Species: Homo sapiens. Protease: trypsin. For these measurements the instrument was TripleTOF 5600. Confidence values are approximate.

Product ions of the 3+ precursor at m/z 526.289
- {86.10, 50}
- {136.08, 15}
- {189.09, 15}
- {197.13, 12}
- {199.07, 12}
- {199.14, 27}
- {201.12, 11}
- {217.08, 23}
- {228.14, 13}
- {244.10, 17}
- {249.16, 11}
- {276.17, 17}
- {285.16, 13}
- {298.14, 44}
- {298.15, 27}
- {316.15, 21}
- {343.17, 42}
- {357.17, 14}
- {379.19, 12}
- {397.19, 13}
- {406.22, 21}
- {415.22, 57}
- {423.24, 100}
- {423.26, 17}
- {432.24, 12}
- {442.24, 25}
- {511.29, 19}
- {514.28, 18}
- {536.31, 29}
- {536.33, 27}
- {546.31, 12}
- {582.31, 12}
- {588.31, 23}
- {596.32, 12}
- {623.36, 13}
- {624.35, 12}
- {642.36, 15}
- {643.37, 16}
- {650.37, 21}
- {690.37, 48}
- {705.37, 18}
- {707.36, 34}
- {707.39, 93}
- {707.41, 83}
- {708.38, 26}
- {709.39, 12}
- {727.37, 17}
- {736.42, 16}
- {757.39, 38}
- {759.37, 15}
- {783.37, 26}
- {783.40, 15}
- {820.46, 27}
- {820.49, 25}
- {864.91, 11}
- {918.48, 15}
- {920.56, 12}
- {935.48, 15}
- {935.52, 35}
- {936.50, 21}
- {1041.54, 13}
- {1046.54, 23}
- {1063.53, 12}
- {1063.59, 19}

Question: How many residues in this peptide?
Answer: Number of residues: 14.

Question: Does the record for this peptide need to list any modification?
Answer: Modifications to report: none.

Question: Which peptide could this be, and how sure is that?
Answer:
1. DTVVVQDLGNIFTR | 0.99

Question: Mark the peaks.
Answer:
y3	423.24
y6	707.39
b4	415.22
imm(L/I)	86.10
y6-NH3	690.37
b3-H2O	298.14
VQD internal	343.17
b7	757.39
y8	935.52
y4	536.31
y7	820.46
VV internal	199.14
VVQD internal	442.24
y9-NH3	1046.54
b2	217.08
b3	316.15
y5	650.37
y3-NH3	406.22
b5	514.28
y2	276.17
b6	642.36
y8-NH3	918.48
LGN internal	285.16
b10	1041.54
b6-H2O	624.35
b2-H2O	199.07
TV internal	201.12

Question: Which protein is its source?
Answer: Lysosomal protective protein (CTSA, P10619), residues 294 to 307.

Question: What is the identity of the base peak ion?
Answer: The peak at m/z 423.24 is the ion y3, which here means the last 3 residues (FTR), charge 1+.

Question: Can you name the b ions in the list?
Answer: b2, b3, b4, b5, b6, b7 and b10.